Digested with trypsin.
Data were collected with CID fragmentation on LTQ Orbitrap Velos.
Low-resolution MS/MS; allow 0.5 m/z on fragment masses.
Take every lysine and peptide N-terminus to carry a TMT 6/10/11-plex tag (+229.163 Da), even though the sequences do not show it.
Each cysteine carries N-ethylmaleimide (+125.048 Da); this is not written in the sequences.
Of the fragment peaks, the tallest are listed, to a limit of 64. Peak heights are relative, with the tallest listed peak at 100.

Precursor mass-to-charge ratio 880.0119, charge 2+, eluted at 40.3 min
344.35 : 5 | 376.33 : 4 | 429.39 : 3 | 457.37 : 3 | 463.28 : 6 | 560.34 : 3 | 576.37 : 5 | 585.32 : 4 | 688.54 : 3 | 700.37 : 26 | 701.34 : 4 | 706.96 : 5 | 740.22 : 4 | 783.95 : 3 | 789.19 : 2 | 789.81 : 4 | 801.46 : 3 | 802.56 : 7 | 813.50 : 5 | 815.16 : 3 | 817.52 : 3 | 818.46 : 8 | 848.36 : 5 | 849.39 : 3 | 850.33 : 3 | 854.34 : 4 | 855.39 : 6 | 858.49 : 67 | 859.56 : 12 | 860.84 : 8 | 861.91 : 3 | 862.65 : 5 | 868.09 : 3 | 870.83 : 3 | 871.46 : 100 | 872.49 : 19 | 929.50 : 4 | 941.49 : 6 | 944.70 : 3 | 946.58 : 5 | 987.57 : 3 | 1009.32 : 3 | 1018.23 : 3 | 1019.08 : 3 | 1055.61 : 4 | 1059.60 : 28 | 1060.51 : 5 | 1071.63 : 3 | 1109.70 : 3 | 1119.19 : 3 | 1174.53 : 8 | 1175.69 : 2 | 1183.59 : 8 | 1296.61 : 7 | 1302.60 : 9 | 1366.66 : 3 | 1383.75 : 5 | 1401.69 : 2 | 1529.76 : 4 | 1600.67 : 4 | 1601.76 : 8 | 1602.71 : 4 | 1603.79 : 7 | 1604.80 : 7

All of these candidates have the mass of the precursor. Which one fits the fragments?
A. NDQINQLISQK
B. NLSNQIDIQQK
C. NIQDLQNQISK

C

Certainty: 0.99
Peaks accounted for: 871.46 = precursor-H2O^2+, 1059.60 = y7, 700.37 = b4, 1302.60 = y9, 1174.53 = y8, 818.46 = y5, 1183.59 = b8, 1296.61 = b9, 463.28 = y2, 941.49 = b6, 1383.75 = b10, 1060.51 = y7 M+1, 813.50 = b5, 946.58 = y6, 576.37 = y3, 585.32 = b3, 1055.61 = b7, 376.33 = y1, 929.50 = y6-NH3, 701.34 = b4 M+1, 429.39 = a2, 801.46 = y5-NH3, 457.37 = b2, 1366.66 = b10-NH3, 1175.69 = y8 M+1